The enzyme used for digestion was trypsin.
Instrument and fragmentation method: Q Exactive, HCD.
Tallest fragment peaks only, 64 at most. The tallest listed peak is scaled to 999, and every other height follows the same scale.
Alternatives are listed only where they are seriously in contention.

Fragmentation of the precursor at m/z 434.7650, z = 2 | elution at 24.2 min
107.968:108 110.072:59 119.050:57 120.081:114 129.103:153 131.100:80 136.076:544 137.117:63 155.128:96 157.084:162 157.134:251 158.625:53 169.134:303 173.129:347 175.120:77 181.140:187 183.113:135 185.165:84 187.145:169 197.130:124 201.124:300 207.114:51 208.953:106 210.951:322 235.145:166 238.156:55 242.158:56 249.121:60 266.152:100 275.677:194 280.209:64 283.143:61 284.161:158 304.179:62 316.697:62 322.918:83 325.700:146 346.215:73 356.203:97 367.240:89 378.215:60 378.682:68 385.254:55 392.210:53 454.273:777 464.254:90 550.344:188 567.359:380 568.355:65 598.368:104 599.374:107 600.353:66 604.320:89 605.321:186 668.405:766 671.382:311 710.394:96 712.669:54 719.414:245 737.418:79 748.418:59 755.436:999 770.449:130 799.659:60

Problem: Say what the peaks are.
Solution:
y7	755.436
y4	454.273
y6	668.405
y5	567.359
a2	173.129
b2	201.124
y1	181.140
b3-H2O	284.161
y6-H2O++	325.700
b2-H2O	183.113
y3	367.240
y2	280.209

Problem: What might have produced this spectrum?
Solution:
- ISTISSVR(+6.02) (prob. 99%)

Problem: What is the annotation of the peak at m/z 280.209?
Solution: Ion y2 is the peak at m/z 280.209: the last 2 residues (VR), charge 1+.

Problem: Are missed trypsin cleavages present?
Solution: No, none.

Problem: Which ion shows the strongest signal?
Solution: m/z 755.436 is identified as y7, representing the last 7 residues (STISSVR), charge 1+.

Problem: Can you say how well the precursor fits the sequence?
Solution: Expected m/z 434.7633; deviation +3.8 ppm.